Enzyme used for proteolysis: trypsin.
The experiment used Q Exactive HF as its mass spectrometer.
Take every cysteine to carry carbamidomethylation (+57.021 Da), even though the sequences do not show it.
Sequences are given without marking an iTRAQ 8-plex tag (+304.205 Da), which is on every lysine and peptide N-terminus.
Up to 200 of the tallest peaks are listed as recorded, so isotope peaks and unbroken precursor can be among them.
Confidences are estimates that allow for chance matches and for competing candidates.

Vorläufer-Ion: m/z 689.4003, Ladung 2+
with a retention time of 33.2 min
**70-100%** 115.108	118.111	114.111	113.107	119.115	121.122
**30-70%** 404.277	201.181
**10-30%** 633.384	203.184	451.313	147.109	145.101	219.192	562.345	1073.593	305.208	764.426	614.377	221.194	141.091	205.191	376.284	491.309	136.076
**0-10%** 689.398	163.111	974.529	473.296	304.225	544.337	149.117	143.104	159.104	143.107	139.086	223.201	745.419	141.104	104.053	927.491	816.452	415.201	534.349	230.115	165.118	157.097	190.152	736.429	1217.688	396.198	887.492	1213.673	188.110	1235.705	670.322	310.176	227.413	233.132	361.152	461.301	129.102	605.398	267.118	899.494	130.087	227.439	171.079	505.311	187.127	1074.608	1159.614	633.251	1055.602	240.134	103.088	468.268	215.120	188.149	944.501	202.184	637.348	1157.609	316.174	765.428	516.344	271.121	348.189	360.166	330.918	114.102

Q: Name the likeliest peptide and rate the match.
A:
  VSAAMYK	very strong

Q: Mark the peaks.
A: 451.313 (y1+); 614.377 (y2+); 745.419 (y3+); 816.452 (y4+); 887.492 (y5+); 974.529 (y6+); 404.277 (b1+); 491.309 (b2+); 562.345 (b3+); 633.384 (b4+); 764.426 (b5+); 927.491 (b6+); 473.296 (b2-H2O+); 544.337 (b3-H2O+); 376.284 (a1+); 534.349 (a3+); 736.429 (a5+); 899.494 (a6+); 689.398 (parent++); 361.152 (internal SAAM); 104.053 (imm(M)); 136.076 (imm(Y)); 305.208 (intact tag); 113.107 (reporter ion); 114.102 (reporter ion); 114.111 (reporter ion); 115.108 (reporter ion); 118.111 (reporter ion); 119.115 (reporter ion); 121.122 (reporter ion); 765.428 (b5+ isotope)

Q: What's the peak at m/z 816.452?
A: The m/z 816.452 peak is y4+, meaning the last 4 residues (AMYK), charge 1+.

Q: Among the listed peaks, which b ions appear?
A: b1, b2, b3, b4, b5 and b6.

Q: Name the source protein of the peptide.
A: Cytoplasmic FMR1-interacting protein (A0A8C2N800), residues 772 to 778 (shared; other genes: 4).

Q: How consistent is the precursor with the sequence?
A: A theoretical m/z of 689.4046 puts the error at -6.3 ppm.